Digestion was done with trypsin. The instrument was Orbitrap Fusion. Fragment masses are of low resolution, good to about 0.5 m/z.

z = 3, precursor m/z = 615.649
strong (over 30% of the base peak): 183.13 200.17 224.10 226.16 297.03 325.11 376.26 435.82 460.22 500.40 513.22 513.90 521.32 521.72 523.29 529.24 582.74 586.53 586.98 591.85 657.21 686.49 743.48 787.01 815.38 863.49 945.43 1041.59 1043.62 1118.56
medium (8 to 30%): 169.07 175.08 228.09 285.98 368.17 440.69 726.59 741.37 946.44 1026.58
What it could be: {"KAYSAAGVSMAKSYSAPR": 0.90}
Chemical formula: C80H129N23O25S
Matched intensity: 14%
Bond coverage: 4 of 17
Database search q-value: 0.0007
Measured neutral mass: 1843.925 Da
Identified fragments:
y1 175.08
b2 200.17
b7^2 or y3-H2O 325.11
y8^2 440.69
b5 521.32